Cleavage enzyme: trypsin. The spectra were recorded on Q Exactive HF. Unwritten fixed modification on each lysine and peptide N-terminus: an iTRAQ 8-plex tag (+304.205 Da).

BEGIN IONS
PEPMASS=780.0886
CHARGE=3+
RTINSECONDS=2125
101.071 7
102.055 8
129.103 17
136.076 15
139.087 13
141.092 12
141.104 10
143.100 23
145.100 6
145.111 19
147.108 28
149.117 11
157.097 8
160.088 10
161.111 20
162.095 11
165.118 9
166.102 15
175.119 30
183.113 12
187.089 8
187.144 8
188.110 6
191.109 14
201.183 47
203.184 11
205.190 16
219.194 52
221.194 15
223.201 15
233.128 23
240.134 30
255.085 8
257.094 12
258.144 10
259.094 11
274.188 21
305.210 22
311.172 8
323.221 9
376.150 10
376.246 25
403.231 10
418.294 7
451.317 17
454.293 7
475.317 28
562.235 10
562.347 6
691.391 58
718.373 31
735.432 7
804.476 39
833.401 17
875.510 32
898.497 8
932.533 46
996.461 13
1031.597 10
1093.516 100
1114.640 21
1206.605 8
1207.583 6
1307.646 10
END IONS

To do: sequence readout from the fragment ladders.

The precursor sits at m/z 780.0886 with charge 3+, so the neutral mass is 2337.244 Da.

y ladder as read from the C-terminus, with water plus a proton (19.018) as the base:
y1 175.119: +156.101 = R
y2 274.188: +99.069 = V
y3 403.231: +129.043 = E
y? 718.373: +315.142 = unidentified residues
y? 833.401: +115.028 = D
y? 996.461: +163.060 = Y
y? 1093.516: +97.055 = P
y? 1206.605: +113.089 = L/I
y? 1307.646: +101.041 = T
Going from the last y ion to the whole peptide (MH+): 1030.61 = unidentified residues

b-ion ladder, read starting at the N-terminus, from a single proton (1.007):
b1 376.246: +375.239 = A with the terminal +304.21
b2 475.317: +99.071 = V
b3 562.347: +87.030 = S
b4 691.391: +129.044 = E
b5 804.476: +113.085 = L/I
b6 875.510: +71.034 = A
b7 932.533: +57.023 = G
b8 1031.597: +99.064 = V

So far the sequence reads AVSELAGVTLPYD[315.142 Da]EVR, with masses in place of the unread parts. Read L as L or I.

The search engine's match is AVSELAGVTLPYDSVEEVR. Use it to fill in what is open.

The gap of 315.142 is SVE, calculated 315.143.
Calculated mass 2337.237 Da; observed 2337.244 Da.

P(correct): 99%
Peak labels: 175.12: y1 +R | 274.19: y2 +V | 403.23: y3 +E | 718.37: y6 +SVE | 833.40: y7 +D | 996.46: y8 +Y | 1093.52: y9 +P | 1206.61: y10 +L | 1307.65: y11 +T | 376.25: b1 +A | 475.32: b2 +V | 562.35: b3 +S | 691.39: b4 +E | 804.48: b5 +L | 875.51: b6 +A | 932.53: b7 +G | 1031.60: b8 +V | 1114.64: b9-H2O | 129.10: internal-GV-CO | 157.10: internal-GV | 240.13: internal-GVT-H2O | 258.14: internal-GVT | 259.09: internal-EE | 376.15: internal-PYD | 102.06: imm(E) | 136.08: imm(Y) | 305.21: whole tag